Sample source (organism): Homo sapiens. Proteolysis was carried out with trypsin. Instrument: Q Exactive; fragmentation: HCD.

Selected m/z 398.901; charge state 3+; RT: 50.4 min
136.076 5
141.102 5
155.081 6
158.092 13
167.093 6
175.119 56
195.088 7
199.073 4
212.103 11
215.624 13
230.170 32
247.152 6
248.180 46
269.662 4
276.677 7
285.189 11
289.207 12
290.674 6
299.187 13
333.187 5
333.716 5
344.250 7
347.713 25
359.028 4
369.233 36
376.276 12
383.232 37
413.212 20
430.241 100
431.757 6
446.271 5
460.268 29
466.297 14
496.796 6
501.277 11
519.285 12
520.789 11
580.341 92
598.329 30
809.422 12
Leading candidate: [+229.1629]-RPNPAPGTR
Confidence: high, 99%
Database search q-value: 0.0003
Species: Homo sapiens
Precursor neutral mass: 1193.681 Da
Residues the ladder does not order: P2-N3
Explained peaks: 155.081 = internal PG | 158.092 = y1-NH3 | 175.119 = y1 | 212.103 = internal PN | 215.624 = y4++ | 230.170 = whole tag | 290.674 = b3-NH3++ | 299.187 = b3++ | 333.187 = y3 | 347.713 = b4++ | 383.232 = b5++ | 413.212 = y4-NH3 | 430.241 = y4 | 431.757 = b6++ | 460.268 = b7++ | 466.297 = b2-NH3 | 501.277 = y5 | 580.341 = b3-NH3 | 598.329 = y6 | 809.422 = y8